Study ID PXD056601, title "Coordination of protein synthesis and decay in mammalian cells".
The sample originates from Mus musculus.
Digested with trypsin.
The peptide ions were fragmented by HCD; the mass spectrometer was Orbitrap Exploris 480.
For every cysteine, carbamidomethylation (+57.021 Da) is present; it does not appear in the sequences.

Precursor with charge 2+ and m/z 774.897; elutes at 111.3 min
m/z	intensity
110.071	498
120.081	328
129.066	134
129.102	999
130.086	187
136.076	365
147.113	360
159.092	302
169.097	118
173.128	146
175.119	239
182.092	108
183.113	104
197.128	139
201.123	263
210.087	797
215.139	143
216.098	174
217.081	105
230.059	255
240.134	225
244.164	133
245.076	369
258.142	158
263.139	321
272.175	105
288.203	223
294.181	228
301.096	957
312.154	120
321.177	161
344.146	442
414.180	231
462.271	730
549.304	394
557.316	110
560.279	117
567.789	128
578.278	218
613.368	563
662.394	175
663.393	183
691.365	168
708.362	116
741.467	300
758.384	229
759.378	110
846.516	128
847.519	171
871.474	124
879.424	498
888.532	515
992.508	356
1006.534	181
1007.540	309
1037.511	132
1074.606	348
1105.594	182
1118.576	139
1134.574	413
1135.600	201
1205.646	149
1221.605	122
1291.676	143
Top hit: EDVMWFKPVELR
Posterior probability: 99%
Chemical formula: C72H109N17O19S
Explained intensity: 23%
Bond coverage: 8 of 11
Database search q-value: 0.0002
Protein match: Pre-rRNA-processing protein TSR1 homolog (Tsr1, Q5SWD9)
Species: Mus musculus
Assigned peaks: 175.119 is y1, 288.203 is y2, 613.368 is y5, 741.467 is y6, 888.532 is y7, 1074.606 is y8, 1205.646 is y9, 245.076 is b2, 344.146 is b3, 217.081 is a2, 120.081 is Imm-F, 159.092 is Imm-W